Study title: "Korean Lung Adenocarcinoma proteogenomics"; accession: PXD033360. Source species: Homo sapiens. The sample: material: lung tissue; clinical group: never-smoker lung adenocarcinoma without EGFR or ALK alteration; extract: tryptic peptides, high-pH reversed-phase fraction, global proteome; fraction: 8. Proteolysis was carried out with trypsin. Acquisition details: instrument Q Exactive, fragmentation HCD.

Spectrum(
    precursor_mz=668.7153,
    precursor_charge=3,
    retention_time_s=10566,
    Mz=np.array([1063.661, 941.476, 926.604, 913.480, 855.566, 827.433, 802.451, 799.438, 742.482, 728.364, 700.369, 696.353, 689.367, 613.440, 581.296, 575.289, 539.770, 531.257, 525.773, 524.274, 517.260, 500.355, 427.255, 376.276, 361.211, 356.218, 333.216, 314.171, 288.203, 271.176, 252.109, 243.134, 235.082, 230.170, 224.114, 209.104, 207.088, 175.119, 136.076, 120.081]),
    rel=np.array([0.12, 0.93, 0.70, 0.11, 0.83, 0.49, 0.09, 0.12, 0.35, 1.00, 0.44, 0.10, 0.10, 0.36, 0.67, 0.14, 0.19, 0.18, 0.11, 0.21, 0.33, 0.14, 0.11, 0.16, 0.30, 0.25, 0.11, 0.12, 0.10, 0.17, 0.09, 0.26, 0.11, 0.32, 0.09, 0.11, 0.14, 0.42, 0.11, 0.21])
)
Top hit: (tmt)-MYGFVNHALELLVIR
Chance of being right: 99%
Close rivals: none found
Modified residues: a TMT 6/10/11-plex tag on the N-terminus; Calculated mass: 2003.1229 Da; Error: +0.6 ppm; Bond coverage: 13 of 14; Protein match: Guanylate cyclase soluble subunit beta-1 (GUCY1B1, Q02153); Location: 1-15; Species: Homo sapiens; Residues whose order the peaks leave open: L12-V13
Peak identities:
ion	m/z
imm(F)	120.081
imm(Y)	136.076
y1+	175.119
int HA	209.104
int NH-CO	224.114
cleaved tag	230.170
int LE	243.134
int NH	252.109
y2-NH3+	271.176
y2+	288.203
int ALE	314.171
a1+	333.216
int LEL	356.218
b1+	361.211
int ALEL	427.255
y4+	500.355
b2+	524.274
b7-NH3++	531.257
b7++	539.770
b8++	575.289
b3+	581.296
y5+	613.440
b10++	696.353
a4+	700.369
b4+	728.364
y6+	742.482
a5+	799.438
b5+	827.433
y7+	855.566
a6+	913.480
y8+	926.604
b6+	941.476
y9+	1063.661